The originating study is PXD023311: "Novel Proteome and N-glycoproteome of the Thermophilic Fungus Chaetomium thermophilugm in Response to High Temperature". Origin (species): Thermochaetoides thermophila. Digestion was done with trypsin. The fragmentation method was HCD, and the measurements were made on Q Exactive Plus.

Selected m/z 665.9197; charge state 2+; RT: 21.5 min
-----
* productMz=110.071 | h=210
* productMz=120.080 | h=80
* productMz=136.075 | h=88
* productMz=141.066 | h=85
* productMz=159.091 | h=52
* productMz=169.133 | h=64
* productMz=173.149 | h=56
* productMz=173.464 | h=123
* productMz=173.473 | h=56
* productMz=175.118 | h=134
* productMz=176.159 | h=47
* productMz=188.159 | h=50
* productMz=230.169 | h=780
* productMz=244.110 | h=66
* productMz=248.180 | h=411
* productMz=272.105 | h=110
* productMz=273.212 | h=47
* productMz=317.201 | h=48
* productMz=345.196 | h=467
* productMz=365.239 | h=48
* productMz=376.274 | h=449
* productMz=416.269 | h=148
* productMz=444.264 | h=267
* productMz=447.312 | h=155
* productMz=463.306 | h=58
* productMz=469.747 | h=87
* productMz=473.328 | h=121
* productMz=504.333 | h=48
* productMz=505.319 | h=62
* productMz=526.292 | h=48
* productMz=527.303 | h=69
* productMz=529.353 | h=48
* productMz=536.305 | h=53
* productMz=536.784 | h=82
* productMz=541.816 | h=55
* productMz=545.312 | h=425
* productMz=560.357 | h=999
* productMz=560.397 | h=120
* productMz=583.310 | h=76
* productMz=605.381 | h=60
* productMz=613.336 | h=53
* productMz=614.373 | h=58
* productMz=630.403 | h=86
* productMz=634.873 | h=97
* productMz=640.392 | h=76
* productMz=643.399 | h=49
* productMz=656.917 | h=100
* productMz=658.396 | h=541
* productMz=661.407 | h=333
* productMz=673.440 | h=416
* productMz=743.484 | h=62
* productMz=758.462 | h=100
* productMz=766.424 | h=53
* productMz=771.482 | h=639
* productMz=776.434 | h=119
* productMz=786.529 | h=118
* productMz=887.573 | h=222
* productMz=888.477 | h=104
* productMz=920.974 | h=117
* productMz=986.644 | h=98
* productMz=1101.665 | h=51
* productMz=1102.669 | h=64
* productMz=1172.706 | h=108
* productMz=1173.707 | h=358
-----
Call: (tmt)-DVTILPSK(tmt) [99%]
Modifications: a TMT 6/10/11-plex tag on the N-terminus and a TMT 6/10/11-plex tag on K8 | Theoretical neutral mass: 1329.8273 Da | Intensity explained: 57% | Backbone bonds with an ion: 7 of 7 | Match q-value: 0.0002 | Organism: Chaetomium thermophilum | Observed mass: 1329.825 Da | Residues the ladder does not order: none
Ion assignments: 230.17 = tag ion, 317.20 = a1, 345.20 = b1, 376.27 = y1, 416.27 = a2, 444.26 = b2, 463.31 = y2, 527.30 = b3-H2O, 545.31 = b3, 560.36 = y3, 630.40 = a4, 656.92 = parent-H2O^2+, 658.40 = b4, 673.44 = y4, 743.48 = a5, 771.48 = b5, 786.53 = y5, 887.57 = y6, 986.64 = y7